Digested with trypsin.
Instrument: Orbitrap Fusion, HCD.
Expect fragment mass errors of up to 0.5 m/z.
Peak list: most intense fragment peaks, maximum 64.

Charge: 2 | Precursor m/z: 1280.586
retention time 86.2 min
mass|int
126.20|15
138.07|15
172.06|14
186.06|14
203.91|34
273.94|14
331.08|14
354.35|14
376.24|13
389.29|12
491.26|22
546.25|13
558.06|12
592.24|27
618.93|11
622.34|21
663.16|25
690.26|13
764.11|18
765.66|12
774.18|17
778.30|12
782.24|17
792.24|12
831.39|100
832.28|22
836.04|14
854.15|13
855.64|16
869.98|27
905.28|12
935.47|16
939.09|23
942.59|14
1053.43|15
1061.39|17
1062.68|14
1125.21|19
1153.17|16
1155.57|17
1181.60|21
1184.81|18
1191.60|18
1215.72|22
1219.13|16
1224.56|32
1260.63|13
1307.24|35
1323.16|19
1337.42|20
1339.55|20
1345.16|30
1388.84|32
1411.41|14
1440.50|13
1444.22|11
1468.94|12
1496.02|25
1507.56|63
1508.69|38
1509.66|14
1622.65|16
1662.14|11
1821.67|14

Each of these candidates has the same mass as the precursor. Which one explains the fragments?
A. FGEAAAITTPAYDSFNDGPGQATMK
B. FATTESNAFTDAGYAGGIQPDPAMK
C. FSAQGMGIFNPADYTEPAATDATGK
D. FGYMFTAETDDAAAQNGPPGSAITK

Which one? C, FSAQGMGIFNPADYTEPAATDATGK.

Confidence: 99%
Fragment assignments: y2 203.91, y4 376.24, y6 592.24, y7 663.16, y9 831.39, y11 1061.39, y12 1224.56, y13 1339.55, y15 1507.56, b6 622.34, b8 792.24, b10 1053.43, y2-H2O 186.06, b8-H2O 774.18, y5 or b5 491.26, y9 13C 832.28, y15 13C 1508.69